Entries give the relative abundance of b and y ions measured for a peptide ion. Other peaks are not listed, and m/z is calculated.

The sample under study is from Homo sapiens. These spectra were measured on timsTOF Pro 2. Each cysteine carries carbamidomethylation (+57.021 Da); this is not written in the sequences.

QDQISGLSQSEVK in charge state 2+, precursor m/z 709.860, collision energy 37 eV
244.0928(10) = b2, 372.1514(57) = b3, 462.2558(100) = y4
485.2354(9) = b4, 590.3144(72) = y5, 629.2889(52) = b6
677.3464(82) = y6, 790.4305(58) = y7, 847.4520(48) = y8
934.4840(82) = y9, 1047.5681(45) = y10

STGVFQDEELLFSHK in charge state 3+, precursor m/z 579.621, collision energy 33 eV
284.1717(32) = y2, 371.2037(14) = y3, 492.2453(19) = b5
518.2722(100) = y4, 631.3562(65) = y5, 696.8433(29) = y11^2
744.4403(23) = y6, 873.4828(12) = y7, 993.4160(21) = b9
1002.5255(14) = y8, 1117.5524(40) = y9, 1245.6110(29) = y10
1392.6794(12) = y11

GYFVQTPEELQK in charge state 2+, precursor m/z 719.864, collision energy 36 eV
368.1605(100) = b3, 388.2554(58) = y3, 467.2289(37) = b4
517.2980(59) = y4, 595.2875(37) = b5, 743.3934(78) = y6
844.4411(53) = y7, 972.4996(44) = y8, 1071.5681(93) = y9
1218.6365(22) = y10

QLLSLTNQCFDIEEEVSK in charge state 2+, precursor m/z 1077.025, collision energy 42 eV
355.2340(89) = b3, 442.2660(63) = b4, 462.2558(100) = y4
555.3501(80) = b5, 591.2985(77) = y5, 656.3978(13) = b6
720.3410(33) = y6, 833.4251(74) = y7, 1095.5204(31) = y9
1255.5511(17) = y10, 1383.6096(79) = y11, 1497.6526(57) = y12

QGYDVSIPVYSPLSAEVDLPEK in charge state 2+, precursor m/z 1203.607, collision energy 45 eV
464.1776(73) = b4, 486.2922(34) = y4, 563.2460(100) = b5
650.2780(44) = b6, 700.3876(86) = y6, 763.3621(61) = b7
1209.5786(69) = b11

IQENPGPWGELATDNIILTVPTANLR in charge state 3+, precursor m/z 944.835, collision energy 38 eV
371.1925(55) = b3, 485.2354(64) = b4, 639.3097(38) = b6
671.3835(100) = y6, 736.3624(27) = b7, 770.4519(78) = y7
871.4996(29) = y8, 922.4418(71) = b8, 979.4632(39) = b9
984.5837(61) = y9, 1097.6677(47) = y10, 1622.7445(8) = b15

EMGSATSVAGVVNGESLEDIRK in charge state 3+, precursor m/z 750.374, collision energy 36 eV
387.2294(78) = y6^2, 405.1439(32) = b4, 531.3250(61) = y4
580.7990(75) = y10^2, 630.3331(28) = y11^2, 664.2607(97) = b7
708.3781(83) = y13^2, 743.8966(44) = y14^2, 773.4516(34) = y6
834.3662(37) = b9, 836.9468(100) = y16^2, 860.4836(34) = y7
887.4707(41) = y17^2, 922.9893(20) = y18^2, 995.0160(86) = y20^2
1046.5476(50) = y9, 1160.5906(48) = y10, 1259.6591(33) = y11

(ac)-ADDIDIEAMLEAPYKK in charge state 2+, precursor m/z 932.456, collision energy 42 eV
229.0819(51) = b2, 344.1089(41) = b3, 457.1929(39) = b4
535.3239(69) = y4, 572.2198(65) = b5, 606.3610(69) = y5
685.3039(46) = b6, 735.4036(31) = y6, 814.3465(46) = b7
885.3836(100) = b8, 979.5281(78) = y8, 1016.4241(36) = b9
1050.5652(49) = y9, 1129.5082(35) = b10, 1258.5508(17) = b11
1407.7189(43) = y12